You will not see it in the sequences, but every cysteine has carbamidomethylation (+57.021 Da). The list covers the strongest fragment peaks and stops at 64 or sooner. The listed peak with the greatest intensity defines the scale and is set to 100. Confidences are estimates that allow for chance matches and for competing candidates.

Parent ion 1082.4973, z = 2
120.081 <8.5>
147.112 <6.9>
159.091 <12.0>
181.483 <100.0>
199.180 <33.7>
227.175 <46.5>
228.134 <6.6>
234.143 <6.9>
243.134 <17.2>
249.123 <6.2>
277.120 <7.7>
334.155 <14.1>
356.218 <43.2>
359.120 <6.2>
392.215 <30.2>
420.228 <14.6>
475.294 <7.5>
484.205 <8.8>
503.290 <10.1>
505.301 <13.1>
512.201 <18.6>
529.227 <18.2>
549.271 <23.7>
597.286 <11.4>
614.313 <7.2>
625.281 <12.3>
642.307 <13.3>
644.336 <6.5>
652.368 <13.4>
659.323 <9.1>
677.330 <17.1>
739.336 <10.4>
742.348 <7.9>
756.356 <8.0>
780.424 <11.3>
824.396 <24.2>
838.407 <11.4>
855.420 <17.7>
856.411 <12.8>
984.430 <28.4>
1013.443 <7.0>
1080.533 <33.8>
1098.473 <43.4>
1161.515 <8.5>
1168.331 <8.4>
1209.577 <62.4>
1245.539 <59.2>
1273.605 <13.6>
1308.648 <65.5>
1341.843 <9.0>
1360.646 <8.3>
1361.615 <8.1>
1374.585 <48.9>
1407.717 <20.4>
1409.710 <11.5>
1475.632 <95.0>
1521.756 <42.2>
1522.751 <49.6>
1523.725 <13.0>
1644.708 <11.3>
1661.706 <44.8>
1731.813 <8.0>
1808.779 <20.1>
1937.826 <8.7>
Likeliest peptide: ILEFWTEFNCFQECLK
Assignment confidence: 0.99
Modified residues: only the fixed ones
Formula: C100H142N22O28S2
Monoisotopic mass: 2162.9805 Da
Error: -0.2 ppm
Matched intensity: 47%
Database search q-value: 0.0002
From protein: Isoleucine--tRNA ligase, cytoplasmic (IARS1, P41252)
Protein's organism: Homo sapiens
Order not shown by the fragments: C14-L15
Interpreted peaks:
120.081,F immonium
147.112,y1
159.091,W immonium
199.180,a2
227.175,b2
243.134,LE internal
249.123,EF-CO internal
277.120,EF internal
334.155,FW internal
356.218,b3
420.228,y3
475.294,a4
503.290,b4
549.271,y4
659.323,y5-H2O
677.330,y5
824.396,y6
984.430,y7
1098.473,y8
1245.539,y9
1374.585,y10
1475.632,y11
1661.706,y12
1808.779,y13
1937.826,y14
Apparently also in the isolation window: LGEDNINVVEGNEQFISASK, 2+, precursor 1082.03. Ions: y4 392.215, y5 505.301, b5 529.227, b6 642.307, y6 652.368, b7 756.356, y7 780.424, b8 855.420, y10 1080.533, y11 1209.577, y12 1308.648, y13 1407.717, y14 1521.756

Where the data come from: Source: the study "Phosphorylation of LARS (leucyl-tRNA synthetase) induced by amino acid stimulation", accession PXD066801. Species of origin: Homo sapiens. The proteins had been digested by trypsin. Instrument | Orbitrap Eclipse.